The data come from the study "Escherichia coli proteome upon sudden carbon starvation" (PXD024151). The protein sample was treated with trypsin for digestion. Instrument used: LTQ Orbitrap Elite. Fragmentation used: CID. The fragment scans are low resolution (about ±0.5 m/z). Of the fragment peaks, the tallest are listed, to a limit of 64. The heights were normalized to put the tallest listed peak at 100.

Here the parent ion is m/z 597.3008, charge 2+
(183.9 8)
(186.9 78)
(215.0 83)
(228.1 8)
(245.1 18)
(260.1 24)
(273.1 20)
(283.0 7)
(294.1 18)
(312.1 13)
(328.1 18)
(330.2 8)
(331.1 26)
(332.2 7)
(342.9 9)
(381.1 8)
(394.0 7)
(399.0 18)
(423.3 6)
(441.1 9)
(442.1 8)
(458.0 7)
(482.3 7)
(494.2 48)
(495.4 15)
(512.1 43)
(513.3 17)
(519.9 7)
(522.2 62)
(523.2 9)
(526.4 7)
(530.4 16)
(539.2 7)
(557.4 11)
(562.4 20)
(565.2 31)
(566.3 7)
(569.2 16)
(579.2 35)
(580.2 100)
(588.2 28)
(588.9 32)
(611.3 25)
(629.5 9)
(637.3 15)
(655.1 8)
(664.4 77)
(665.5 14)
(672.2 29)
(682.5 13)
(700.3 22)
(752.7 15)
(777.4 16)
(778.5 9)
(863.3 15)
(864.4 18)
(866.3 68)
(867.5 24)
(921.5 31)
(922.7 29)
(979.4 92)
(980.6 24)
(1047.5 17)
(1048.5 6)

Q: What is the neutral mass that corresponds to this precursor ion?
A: With 1.00728 as the proton mass, (m/z − 1.00728) × 2 = 1192.587 Da.

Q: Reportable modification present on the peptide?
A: No, none to report.

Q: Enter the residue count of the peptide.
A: 10 residues.

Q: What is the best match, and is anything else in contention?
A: TLLNDDPMFK
Certainty: high, 99%

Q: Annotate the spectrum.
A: y2 (294.1), y4 (522.2), y5 (637.3), y7 (866.3), y8 (979.4), b2 (215.0), b3 (328.1), b4 (442.1), b6 (672.2), b9 (1047.5), b5-H2O (539.2), b6-NH3 (655.1), a2 (186.9), precursor-H2O++ (588.2), y4 isotope (523.2), y7 isotope (867.5), y8 isotope (980.6), b9 isotope (1048.5)